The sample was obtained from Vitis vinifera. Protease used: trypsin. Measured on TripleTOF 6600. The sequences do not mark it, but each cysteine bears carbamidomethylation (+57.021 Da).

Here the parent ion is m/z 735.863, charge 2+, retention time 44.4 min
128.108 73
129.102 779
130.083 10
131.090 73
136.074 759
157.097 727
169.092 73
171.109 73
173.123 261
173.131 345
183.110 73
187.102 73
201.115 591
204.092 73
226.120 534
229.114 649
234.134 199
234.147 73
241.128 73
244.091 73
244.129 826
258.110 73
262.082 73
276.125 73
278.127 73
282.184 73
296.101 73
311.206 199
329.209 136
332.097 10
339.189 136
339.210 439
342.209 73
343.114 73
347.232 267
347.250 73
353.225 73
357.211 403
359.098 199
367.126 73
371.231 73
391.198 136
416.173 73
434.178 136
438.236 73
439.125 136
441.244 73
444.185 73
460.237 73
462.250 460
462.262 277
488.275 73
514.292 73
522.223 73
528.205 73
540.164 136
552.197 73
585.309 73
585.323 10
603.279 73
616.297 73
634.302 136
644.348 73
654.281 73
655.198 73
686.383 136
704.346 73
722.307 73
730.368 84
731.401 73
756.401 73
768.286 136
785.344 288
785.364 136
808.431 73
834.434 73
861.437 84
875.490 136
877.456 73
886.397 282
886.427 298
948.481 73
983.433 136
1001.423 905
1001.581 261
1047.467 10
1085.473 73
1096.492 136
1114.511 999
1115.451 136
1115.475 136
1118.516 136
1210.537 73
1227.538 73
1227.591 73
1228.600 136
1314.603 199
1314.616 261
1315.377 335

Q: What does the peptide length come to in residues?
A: 13 residues.

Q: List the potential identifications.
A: GVSILDTCYDLSK
Conf.: 0.99
Other contenders: none

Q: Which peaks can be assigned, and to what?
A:
- a2, 129.10
- y1-NH3, 130.08
- imm. Y, 136.07
- b2, 157.10
- b3-H2O, 226.12
- internal LD, 229.11
- y2, 234.15
- b3, 244.13
- internal TC, 262.08
- y3-H2O, 329.21
- b4-H2O, 339.21
- y3, 347.23
- b4, 357.21
- internal CYD, 439.13
- y4, 462.25
- b6, 585.32
- b7, 686.38
- y6, 785.34
- y7, 886.40
- y8-H2O, 983.43
- y8, 1001.42
- y9-H2O, 1096.49
- y9, 1114.51
- y10-NH3, 1210.54
- y10, 1227.59
- y11, 1314.62

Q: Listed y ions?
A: y2, y3, y4, y6, y7, y8, y9, y10 and y11.

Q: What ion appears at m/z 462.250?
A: Ion: y4. m/z: 462.250. Corresponds to the last 4 residues (DLSK), charge 1+.

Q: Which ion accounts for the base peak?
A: The peak at m/z 1114.511 is assigned to y9, which represents the last 9 residues (LDTCYDLSK), charge 1+.